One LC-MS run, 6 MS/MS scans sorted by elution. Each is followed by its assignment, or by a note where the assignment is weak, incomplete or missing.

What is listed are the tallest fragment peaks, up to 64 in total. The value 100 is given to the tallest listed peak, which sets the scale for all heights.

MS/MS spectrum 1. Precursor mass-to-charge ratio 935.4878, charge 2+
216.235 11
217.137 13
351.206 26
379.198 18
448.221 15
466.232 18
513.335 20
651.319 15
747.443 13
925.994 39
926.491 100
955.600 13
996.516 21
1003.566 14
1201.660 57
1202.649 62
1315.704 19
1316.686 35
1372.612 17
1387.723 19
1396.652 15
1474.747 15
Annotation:
379.198,b4-NH3+
466.232,b5-NH3+
513.335,y5+
651.319,b7-H2O+
747.443,y7+
926.491,precursor-H2O++
1003.566,y10+
1201.660,y12+
1316.686,y13+
1387.723,y14+
1396.652,b15-H2O+
1474.747,y15+
Top hit: QPGLSAN(deam)PTGAQYAGPIVK
Confidence: 85%

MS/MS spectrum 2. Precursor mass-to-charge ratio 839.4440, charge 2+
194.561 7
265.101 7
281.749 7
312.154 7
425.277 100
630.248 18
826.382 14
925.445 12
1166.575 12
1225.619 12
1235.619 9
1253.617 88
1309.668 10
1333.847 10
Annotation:
312.154,int(DPV)
425.277,y4+
630.248,b6+
826.382,b8+
925.445,b9+
1166.575,b11+
1225.619,a12+
1235.619,b12-H2O+
1253.617,b12+
Top hit: ADDRGDPVVQLSPPLV
Confidence: 90%

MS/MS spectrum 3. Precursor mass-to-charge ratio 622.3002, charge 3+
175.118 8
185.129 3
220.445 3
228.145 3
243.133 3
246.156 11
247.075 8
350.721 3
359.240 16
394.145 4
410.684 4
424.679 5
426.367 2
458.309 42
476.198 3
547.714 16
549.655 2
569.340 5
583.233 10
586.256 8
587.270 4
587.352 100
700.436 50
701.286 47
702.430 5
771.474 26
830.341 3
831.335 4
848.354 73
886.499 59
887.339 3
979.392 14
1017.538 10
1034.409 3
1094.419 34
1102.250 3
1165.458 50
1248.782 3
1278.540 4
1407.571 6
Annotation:
175.118,y1+
185.129,int(AL)
228.145,b2+
243.133,int(LE)
246.156,y2+
247.075,int(MD)
350.721,y6++
359.240,y3+
394.145,int(DFM)
424.679,b7++
458.309,y4+
547.714,b9++
569.340,y5-H2O+
583.233,b10++
586.256,b5+
587.352,y5+
700.436,y6+
701.286,b6+
771.474,y7+
830.341,b7-H2O+
831.335,b7-NH3+
848.354,b7+
886.499,y8+
979.392,b8+
1017.538,y9+
1094.419,b9+
1165.458,b10+
1278.540,b11+
1407.571,b12+
Top hit: ARDNQ(deam)DFMDALEVIAR
Confidence: 55%
Lower-ranked matches: ARDN(deam)QDFMDALEVIAR (confidence 40%)
The fragments leave the site open.

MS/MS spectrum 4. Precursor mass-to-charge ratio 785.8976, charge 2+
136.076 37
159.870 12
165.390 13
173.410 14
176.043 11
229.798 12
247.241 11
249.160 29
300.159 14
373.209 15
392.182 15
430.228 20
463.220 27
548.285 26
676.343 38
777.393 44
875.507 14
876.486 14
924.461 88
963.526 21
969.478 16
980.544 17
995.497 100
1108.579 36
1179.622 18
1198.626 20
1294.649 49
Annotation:
136.076,imm Y
249.160,a2+
300.159,int(IDA)
392.182,b3+
463.220,b4+
548.285,y4+
676.343,y6+
777.393,y7+
924.461,y8+
995.497,y9+
1108.579,y10+
1179.622,y11+
1294.649,y12+
Top hit: YIDALAFTGAPFER
Confidence: 99%

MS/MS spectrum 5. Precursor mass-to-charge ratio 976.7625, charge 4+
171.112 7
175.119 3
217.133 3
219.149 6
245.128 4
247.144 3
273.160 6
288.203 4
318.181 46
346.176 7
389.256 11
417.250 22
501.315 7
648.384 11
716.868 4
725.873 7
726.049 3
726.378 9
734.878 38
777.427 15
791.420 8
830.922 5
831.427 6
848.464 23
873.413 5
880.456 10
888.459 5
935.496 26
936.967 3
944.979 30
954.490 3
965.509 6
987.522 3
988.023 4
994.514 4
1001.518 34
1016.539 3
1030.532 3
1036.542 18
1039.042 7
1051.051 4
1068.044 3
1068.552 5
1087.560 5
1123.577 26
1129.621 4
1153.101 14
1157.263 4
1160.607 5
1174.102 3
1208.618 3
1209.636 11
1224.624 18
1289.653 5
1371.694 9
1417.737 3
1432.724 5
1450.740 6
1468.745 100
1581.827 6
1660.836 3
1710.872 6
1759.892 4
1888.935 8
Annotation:
171.112,b2+
175.119,y1+
288.203,y2+
417.250,y3+
648.384,b7+
734.878,y14-NH3++
831.427,b17++
1174.102,b22++
1209.636,b23++
1468.745,y14-NH3+
Top hit: VAVLGAHSDVDGILDQAREFRPAVVGLDDEAAAKELR via the M+1 peak
Confidence: 60%

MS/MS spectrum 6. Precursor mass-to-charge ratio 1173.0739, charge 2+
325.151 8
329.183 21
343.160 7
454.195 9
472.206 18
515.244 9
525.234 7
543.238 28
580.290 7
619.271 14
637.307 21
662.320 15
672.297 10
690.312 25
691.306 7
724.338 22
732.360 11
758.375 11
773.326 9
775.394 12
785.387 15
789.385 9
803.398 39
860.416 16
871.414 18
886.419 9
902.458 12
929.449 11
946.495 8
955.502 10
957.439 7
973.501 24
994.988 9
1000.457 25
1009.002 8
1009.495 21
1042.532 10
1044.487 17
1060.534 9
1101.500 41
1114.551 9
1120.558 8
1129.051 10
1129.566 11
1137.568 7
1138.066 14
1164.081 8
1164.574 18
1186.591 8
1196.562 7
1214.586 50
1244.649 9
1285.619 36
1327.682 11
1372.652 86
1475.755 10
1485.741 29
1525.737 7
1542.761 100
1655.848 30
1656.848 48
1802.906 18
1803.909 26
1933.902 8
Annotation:
329.183,y4+
343.160,int(PSGT)
472.206,int(PSGTE)
525.234,b6-H2O+
543.238,b6+
580.290,y7+
619.271,int(PSGTEF)
637.307,y8+
662.320,a7+
672.297,b7-H2O+
690.312,b7+
724.338,y9+
785.387,b8-H2O+
803.398,b8+
860.416,b9+
871.414,y10+
955.502,b10-H2O+
973.501,b10+
1000.457,y11+
1009.002,b21++
1042.532,b11-H2O+
1060.534,b11+
1101.500,y12+
1137.568,y24++
1138.066,y24++ iso1
1164.081,precursor-H2O++
1164.574,precursor-NH3++
1196.562,y13-H2O+
1214.586,y13+
1244.649,b13+
1285.619,y14+
1327.682,b14-H2O+
1372.652,y15+
1485.741,y16+
1542.761,y17+
1655.848,y18+
1656.848,y18+ iso1
1802.906,y19+
1803.909,y19+ iso1
Top hit: APSGTEFLGLSALTEFSGGGHPAAA
Confidence: 99%

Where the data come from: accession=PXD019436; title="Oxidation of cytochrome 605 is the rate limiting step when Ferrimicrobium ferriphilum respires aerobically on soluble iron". The sample was sourced from Ferrimicrobium acidiphilum DSM 19497. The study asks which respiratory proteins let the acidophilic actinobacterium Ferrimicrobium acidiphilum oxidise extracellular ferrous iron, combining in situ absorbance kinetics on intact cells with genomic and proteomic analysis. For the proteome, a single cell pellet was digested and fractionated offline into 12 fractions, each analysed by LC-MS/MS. The sample: strain: DSM 19497; material: cells. Proteins were proteolysed with trypsin. MS2 spectra: HCD, acquired on Orbitrap Fusion.